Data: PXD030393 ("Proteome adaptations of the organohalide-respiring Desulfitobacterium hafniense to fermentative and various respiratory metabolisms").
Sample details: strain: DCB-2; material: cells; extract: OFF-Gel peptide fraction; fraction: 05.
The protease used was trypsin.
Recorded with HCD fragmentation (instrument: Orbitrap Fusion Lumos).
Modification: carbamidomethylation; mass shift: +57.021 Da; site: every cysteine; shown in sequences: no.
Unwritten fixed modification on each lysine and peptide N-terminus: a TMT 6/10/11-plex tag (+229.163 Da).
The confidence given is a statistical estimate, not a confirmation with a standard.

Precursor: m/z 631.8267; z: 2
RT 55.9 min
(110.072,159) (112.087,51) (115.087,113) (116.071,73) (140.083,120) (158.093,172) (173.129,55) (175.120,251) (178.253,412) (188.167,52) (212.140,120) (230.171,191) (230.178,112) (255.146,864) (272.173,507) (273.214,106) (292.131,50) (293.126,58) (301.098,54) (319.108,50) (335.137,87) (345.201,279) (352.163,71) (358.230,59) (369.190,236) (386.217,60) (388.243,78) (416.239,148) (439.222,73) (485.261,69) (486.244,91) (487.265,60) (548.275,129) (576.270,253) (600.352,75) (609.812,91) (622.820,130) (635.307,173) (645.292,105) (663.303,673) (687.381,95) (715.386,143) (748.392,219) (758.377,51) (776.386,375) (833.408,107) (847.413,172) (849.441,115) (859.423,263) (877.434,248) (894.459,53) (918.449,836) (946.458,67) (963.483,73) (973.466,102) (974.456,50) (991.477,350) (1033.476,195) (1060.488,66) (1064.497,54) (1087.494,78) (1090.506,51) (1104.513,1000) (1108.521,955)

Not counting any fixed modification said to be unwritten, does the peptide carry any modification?
No modifications to list.

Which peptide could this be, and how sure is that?
* DACSLTNPR 99%

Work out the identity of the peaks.
175.12 -> y1 | 272.17 -> y2 | 386.22 -> y3 | 487.27 -> y4 | 600.35 -> y5 | 687.38 -> y6 | 847.41 -> y7 | 918.45 -> y8 | 345.20 -> b1 | 416.24 -> b2 | 576.27 -> b3 | 663.30 -> b4 | 776.39 -> b5 | 877.43 -> b6 | 991.48 -> b7 | 158.09 -> y1-NH3 | 255.15 -> y2-NH3 | 369.19 -> y3-NH3 | 645.29 -> b4-H2O | 758.38 -> b5-H2O | 859.42 -> b6-H2O | 973.47 -> b7-H2O | 974.46 -> b7-NH3 | 388.24 -> a2 | 548.28 -> a3 | 635.31 -> a4 | 748.39 -> a5 | 849.44 -> a6 | 963.48 -> a7 | 622.82 -> p-H2O++ | 301.10 -> ACS-H2O internal | 319.11 -> ACS internal | 112.09 -> imm(R-NH3) | 230.17 -> tag ion

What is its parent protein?
Iron-containing alcohol dehydrogenase (Dhaf_0514, B8FUT5), residues 364 to 372.

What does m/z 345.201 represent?
The m/z 345.201 peak is b1, meaning the first residue (D), charge 1+.

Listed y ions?
y1, y2, y3, y4, y5, y6, y7 and y8.